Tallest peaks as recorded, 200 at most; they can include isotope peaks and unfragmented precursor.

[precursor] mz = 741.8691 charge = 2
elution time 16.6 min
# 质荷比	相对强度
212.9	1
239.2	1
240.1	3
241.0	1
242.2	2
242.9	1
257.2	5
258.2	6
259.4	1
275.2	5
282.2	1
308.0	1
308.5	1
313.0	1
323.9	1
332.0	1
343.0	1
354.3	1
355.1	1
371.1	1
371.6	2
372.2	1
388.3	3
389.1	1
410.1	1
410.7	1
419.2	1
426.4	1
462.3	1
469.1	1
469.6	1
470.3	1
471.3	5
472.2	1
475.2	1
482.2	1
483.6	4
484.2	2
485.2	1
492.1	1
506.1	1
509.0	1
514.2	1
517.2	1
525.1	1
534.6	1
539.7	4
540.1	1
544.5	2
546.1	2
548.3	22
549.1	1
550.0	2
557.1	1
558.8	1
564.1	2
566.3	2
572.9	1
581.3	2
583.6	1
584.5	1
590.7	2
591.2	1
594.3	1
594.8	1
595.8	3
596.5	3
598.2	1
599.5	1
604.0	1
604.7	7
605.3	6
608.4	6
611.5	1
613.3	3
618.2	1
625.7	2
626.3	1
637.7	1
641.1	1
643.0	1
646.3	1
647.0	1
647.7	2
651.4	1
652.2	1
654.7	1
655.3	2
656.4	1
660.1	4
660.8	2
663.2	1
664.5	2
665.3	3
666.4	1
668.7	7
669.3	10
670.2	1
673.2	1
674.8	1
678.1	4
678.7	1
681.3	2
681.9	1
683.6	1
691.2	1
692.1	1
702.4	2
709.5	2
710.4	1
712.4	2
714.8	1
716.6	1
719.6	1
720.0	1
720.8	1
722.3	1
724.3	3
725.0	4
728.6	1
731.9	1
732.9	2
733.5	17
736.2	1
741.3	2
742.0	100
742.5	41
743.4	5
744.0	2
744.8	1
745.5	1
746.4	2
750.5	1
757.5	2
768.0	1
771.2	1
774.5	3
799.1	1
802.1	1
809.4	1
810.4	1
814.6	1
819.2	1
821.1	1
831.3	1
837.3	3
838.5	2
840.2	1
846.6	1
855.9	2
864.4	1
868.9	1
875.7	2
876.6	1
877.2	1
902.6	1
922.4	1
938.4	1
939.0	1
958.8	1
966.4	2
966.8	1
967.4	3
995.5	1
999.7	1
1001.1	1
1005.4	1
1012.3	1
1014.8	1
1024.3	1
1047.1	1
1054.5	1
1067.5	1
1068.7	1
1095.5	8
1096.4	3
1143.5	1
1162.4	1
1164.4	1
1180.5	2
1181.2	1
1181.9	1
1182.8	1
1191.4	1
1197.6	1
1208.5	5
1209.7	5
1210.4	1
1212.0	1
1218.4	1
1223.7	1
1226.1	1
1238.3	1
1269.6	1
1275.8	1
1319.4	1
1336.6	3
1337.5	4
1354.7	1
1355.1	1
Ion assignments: 275.2 (y2); 388.3 (y3); 646.3 (y5); 774.5 (y6); 1197.6 (y10); 471.3 (b4); 608.4 (b5); 709.5 (b6); 837.3 (b7); 1095.5 (b9); 548.3 (b9++); 1208.5 (b10); 604.7 (b10++); 1336.6 (b11); 668.7 (b11++); 257.2 (y2-H2O); 732.9 (prec-H2O++); 472.2 (b4 M+1); 710.4 (b6 M+1); 1096.4 (b9 M+1)
Ranking: {"REGQHTQEELQK": "99%"}
Mass error: +0.9 ppm | Matched intensity: 18% | Backbone bonds with an ion: 8 of 11 | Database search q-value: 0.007

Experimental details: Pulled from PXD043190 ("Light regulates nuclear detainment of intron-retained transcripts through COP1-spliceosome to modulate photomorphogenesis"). organism=Arabidopsis thaliana. Sample conditions: genotype: DCS6 overexpression (YFP tag); treatment: immunoprecipitation bait DCS6 (YFP tag). Proteolysis was carried out with trypsin. MS instrument: Orbitrap Fusion | fragmentation: HCD. MS2 resolution: low (0.5 m/z tolerance).